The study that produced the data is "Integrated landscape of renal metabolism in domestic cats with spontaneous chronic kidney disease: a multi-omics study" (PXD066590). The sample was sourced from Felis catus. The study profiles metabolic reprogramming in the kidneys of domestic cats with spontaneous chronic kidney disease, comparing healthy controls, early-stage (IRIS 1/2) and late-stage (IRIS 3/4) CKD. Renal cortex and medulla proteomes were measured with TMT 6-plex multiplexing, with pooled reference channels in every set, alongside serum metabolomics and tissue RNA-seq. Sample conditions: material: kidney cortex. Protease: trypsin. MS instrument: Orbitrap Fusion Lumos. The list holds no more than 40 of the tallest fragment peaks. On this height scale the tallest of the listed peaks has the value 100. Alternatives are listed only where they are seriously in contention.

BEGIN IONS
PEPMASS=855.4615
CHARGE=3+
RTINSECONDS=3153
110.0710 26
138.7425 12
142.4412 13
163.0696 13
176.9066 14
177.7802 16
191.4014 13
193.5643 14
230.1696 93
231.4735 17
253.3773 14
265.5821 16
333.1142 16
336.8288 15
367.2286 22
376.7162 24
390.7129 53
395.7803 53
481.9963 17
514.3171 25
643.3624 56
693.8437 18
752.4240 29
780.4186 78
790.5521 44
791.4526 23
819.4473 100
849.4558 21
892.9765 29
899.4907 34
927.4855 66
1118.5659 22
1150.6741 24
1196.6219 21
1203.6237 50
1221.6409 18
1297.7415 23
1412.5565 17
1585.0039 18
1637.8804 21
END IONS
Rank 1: (+229.16)-VGQEHFPNEFTSGDGK(+229.16)K(+229.16) - secure
Mods: a TMT 6/10/11-plex tag on the N-terminus, a TMT 6/10/11-plex tag on K16 and a TMT 6/10/11-plex tag on K17
Formula: C106[13C]12H181N26[15N]3O34
Precursor mass error: -0.5 ppm
Explained intensity: 67%
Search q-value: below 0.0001
Source protein: CN hydrolase domain-containing protein (UPB1, A0ABI8A9B9)
Protein positions: 289-305
Neutral mass: 2563.363 Da
Residues the ladder does not order: G2-Q3, P7-E9, T11-D14, G15-K17
Fragment annotation: 790.55 [y3+] | 395.78 [y3++] | 1150.67 [y7+] | 1297.74 [y8+] | 1637.88 [y11+] | 819.45 [y11++] | 892.98 [y12++] | 1118.57 [y16++] | 514.32 [b3+] | 643.36 [b4+] | 780.42 [b5+] | 390.71 [b5++] | 927.49 [b6+] | 752.42 [a5+] | 899.49 [a6+] | 849.46 [p-H2O+++] | 110.07 [immonium H] | 230.17 [intact tag]